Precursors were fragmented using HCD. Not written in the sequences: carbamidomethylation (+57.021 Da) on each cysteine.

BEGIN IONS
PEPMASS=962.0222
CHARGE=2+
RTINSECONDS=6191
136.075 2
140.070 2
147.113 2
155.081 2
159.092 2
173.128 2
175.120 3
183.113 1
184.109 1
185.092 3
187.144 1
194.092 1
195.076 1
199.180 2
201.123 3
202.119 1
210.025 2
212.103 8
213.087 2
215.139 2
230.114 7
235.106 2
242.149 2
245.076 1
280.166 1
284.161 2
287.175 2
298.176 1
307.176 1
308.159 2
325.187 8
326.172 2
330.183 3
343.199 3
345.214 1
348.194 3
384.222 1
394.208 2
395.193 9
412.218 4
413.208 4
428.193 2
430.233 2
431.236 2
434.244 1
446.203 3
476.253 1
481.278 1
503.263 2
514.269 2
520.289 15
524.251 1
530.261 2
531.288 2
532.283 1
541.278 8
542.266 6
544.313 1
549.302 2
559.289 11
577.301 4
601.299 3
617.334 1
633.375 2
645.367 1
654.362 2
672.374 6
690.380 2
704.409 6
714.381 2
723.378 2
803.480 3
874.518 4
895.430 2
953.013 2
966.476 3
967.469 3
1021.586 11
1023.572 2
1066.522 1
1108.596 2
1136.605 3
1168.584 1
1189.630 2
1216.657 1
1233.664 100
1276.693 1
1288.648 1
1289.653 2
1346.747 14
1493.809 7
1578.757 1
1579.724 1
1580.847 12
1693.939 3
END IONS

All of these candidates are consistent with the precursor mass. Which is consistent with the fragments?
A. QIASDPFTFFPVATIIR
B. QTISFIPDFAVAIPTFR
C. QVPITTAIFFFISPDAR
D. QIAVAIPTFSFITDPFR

Which one? B, QTISFIPDFAVAIPTFR. Count the b and y ions that match: 2 for A, 19 for B, 2 for C and 2 for D.

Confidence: firm
Fragment matches:
173.128  int(IS-CO)
175.120  y1+
183.113  int(IS-H2O)
187.144  int(TI-CO)
201.123  int(IS)
202.119  a2+
212.103  b2-H2O+
213.087  b2-NH3+
215.139  int(TI)
230.114  b2+
235.106  int(SF)
242.149  int(AVA)
325.187  b3-H2O+
326.172  b3-NH3+
330.183  int(ISF-H2O)
343.199  b3+
348.194  int(ISF)
412.218  b4-H2O+
413.208  b4-NH3+
430.233  b4+
503.263  y4-NH3+
520.289  y4+
530.261  int(PDFAV)
549.302  a5+
559.289  b5-H2O+
577.301  b5+
601.299  int(PDFAVA)
617.334  y11++
633.375  y5+
672.374  b6-H2O+
690.380  b6+
704.409  y6+
803.480  y7+
874.518  y8+
953.013  parent-H2O++
1021.586  y9+
1136.605  y10+
1233.664  y11+
1346.747  y12+
1493.809  y13+
1580.847  y14+
1693.939  y15+